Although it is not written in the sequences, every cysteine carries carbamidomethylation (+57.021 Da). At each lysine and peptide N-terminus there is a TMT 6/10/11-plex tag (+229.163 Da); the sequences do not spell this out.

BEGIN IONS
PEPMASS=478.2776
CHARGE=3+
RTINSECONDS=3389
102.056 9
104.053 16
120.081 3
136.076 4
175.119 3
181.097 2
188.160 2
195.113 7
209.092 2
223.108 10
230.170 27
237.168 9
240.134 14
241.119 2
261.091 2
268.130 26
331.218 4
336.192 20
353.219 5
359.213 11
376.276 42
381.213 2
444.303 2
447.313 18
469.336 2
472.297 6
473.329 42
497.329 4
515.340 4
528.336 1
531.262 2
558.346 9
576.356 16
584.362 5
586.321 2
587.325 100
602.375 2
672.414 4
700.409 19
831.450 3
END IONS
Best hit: ELDIMEPK (confidence 0.99)
Elemental formula: C58[13C]8H111N11[15N]2O19S; Calculated mass: 1431.8049 Da; Error: +4.2 ppm; Share of listed intensity explained: 65%; Bonds covered: 7 of 7; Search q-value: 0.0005; Precursor neutral mass: 1431.811 Da
Fragment matches:
imm(E)	102.056
imm(M)	104.053
whole tag	230.170
y2 2+	237.168
internal-ME	261.091
a1	331.218
b1	359.213
y1	376.276
a2	444.303
b2	472.297
y2	473.329
y3-H2O	584.362
b3	587.325
y3	602.375
a4	672.414
b4	700.409
b5	831.450

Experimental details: The sample was obtained from Mus musculus. Sample details: material: skeletal muscle. Protease for the digest: trypsin. The instrument in this experiment was Q Exactive HF.